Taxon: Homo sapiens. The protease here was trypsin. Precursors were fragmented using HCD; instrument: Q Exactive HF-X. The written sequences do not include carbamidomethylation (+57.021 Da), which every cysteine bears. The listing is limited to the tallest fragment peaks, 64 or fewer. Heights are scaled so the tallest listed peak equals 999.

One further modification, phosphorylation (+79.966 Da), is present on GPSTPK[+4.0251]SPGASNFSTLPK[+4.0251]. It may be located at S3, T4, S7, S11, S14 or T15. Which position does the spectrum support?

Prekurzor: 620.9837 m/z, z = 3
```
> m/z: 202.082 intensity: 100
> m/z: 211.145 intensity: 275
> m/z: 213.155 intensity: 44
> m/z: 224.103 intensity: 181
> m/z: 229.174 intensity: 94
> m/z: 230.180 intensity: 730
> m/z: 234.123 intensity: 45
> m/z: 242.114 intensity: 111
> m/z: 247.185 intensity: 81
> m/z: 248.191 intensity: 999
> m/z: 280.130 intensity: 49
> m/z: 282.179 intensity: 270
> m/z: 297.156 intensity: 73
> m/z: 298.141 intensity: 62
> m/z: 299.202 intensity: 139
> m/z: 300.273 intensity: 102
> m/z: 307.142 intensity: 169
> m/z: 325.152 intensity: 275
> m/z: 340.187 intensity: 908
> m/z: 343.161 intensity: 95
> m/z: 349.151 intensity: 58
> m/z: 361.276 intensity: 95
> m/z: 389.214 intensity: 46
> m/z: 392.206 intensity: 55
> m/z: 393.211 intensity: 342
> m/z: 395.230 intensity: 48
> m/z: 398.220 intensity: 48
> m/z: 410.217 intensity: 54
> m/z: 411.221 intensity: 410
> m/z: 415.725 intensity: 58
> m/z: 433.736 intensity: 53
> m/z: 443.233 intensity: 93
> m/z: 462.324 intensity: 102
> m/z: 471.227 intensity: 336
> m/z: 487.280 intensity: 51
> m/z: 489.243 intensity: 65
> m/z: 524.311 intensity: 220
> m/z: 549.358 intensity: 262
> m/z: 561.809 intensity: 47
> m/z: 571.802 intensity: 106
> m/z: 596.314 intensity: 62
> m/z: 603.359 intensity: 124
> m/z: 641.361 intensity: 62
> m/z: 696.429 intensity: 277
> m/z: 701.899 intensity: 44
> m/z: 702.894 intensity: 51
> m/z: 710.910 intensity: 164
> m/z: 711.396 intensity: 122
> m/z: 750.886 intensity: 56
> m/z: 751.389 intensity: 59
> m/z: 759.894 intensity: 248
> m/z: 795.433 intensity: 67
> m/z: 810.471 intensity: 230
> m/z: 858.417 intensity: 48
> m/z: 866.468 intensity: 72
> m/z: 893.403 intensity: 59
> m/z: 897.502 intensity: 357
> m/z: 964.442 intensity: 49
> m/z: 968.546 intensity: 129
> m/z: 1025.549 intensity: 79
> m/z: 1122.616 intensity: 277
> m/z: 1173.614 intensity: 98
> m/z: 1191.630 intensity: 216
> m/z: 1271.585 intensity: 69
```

GPSTPK[+4.0251]S[+79.9663]PGASNFSTLPK[+4.0251], modified at S7. The assignment to S7 agrees with b4 at 343.161 and y14^2+ at 759.894, while the assignment to T4 does not. When tested against b3 at 242.114, b4 at 343.161 and y14^2+ at 759.894, the placement at S7 holds and the placement at S3 does not. A modification at S7 accounts for y8 at 897.502, y9 at 968.546 and y11 at 1122.616, whereas one at S11 does not.

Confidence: 0.99
Marked peaks: 202.082 int SN, 211.145 int LP, 224.103 b3-H2O, 230.180 y2-H2O, 242.114 b3, 248.191 y2, 325.152 b4-H2O, 343.161 b4, 349.151 int SNF, 361.276 y3, 398.220 b9-H3PO4^2+, 433.736 b10-H3PO4^2+, 462.324 y4, 549.358 y5, 561.809 y11^2+, 596.314 y12-H3PO4^2+, 641.361 b7-H3PO4, 696.429 y6, 710.910 y14-H3PO4^2+, 750.886 y14-H2O^2+, 751.389 y14-NH3^2+, 759.894 y14^2+, 795.433 b9-H3PO4, 810.471 y7, 866.468 b10-H3PO4, 893.403 b9, 897.502 y8, 964.442 b10, 968.546 y9, 1025.549 y10, 1122.616 y11, 1191.630 y12-H3PO4, 1271.585 y12-H2O